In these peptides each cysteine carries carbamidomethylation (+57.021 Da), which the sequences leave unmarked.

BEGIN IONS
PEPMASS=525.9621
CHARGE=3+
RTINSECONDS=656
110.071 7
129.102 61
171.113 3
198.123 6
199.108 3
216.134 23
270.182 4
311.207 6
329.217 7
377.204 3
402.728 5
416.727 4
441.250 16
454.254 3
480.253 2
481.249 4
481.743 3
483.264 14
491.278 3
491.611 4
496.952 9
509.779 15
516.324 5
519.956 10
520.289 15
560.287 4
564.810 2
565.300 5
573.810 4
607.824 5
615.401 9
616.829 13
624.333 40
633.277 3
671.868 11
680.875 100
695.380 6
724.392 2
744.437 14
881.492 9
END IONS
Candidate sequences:
  SKLTQHHEVNVRK, probability 0.99
Mods: none
Chemical formula: C67H114N24O20
Mass error: +0.2 ppm
Intensity explained: 84%
Bond coverage: 9 of 12
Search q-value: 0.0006
Precursor neutral mass: 1574.864 Da
Residues the ladder does not order: N10-K13
Ion assignments:
680.875 y11++
129.102 y1-H2O
624.333 y10++
216.134 b2
441.250 y7++
509.779 y8++
520.289 prec-NH3+++
744.437 y6
671.868 y11-H2O++
519.956 prec-H2O+++
881.492 y7
496.952 y12+++
110.071 imm H
329.217 b3
311.207 b3-H2O
198.123 b2-H2O
695.380 b6
565.300 y9-NH3++
516.324 y4
481.249 b8++
573.810 y9++
416.727 b7++
454.254 y11+++
199.108 b2-NH3
564.810 y9-H2O++
480.253 internal LTQH

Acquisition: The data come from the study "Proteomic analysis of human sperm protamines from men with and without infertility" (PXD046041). Sample: Homo sapiens. The sample: material: sperm; extract: acid-extracted protamines, gel bands of protamine 1 and 2. Digestion protease: trypsin. Instrument = Orbitrap Fusion Lumos.